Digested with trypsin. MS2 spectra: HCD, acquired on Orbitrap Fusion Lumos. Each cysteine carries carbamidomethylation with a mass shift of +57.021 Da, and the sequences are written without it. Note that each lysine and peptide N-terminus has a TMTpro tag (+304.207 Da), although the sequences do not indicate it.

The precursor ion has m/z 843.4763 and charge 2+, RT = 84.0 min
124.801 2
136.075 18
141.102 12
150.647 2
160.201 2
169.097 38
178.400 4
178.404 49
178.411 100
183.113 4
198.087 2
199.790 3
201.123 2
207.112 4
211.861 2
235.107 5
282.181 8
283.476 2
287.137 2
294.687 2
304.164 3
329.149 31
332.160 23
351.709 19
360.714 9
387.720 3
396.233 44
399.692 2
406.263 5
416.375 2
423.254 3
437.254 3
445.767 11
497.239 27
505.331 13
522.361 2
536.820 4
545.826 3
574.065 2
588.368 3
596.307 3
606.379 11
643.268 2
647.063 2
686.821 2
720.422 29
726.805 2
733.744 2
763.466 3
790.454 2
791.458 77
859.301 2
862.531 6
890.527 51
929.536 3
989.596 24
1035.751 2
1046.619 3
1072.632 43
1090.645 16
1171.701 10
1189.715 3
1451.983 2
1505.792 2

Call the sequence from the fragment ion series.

For the precursor at m/z 843.4763 in charge state 2+, the neutral mass is 1684.938 Da.

y ladder as read from the C-terminus, with water plus a proton (19.018) as the base:
y2 329.149: +310.131 = tentatively F + Y, order unknown
y4 497.239: +168.090 = tentatively A + P, order unknown
y5 596.307: +99.068 = V
From the last y ion to the intact peptide (MH+): 1089.64 = a stretch of undetermined residues

b series, read from the N-terminus, starting from a proton (1.007):
b1 406.263: +405.256 = T with the terminal +304.21
b2 505.331: +99.068 = V
b3 606.379: +101.048 = T
b4 720.422: +114.043 = N
b5 791.458: +71.036 = A
b6 890.527: +99.069 = V
b7 989.596: +99.069 = V
b8 1090.645: +101.049 = T
b9 1189.715: +99.070 = V

Partial sequence: TVTNAVVTV<168.090><310.131>.

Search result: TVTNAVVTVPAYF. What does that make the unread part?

168.090: PA, 168.090 by calculation
310.131: YF, 310.132 by calculation
Whole peptide: calculated 1684.936 Da, measured 1684.938.

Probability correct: 99%
Identified fragments: y(2)+ 329.149 | y(4)+ 497.239 | y(5)+ 596.307 | b(1)+ 406.263 | b(2)+ 505.331 | b(3)+ 606.379 | b(4)+ 720.422 | b(5)+ 791.458 | b(6)+ 890.527 | b(7)+ 989.596 | b(8)+ 1090.645 | b(9)+ 1189.715 | b(3)-H2O+ 588.368 | b(8)-H2O+ 1072.632 | b(9)-H2O+ 1171.701 | a(5)+ 763.466 | a(6)+ 862.531 | internal PA-CO 141.102 | internal PA 169.097 | internal VT-H2O 183.113 | internal VT 201.123 | internal AY-CO 207.112 | internal AY 235.107 | internal TNA 287.137 | internal PAY 332.160 | imm. Y 136.075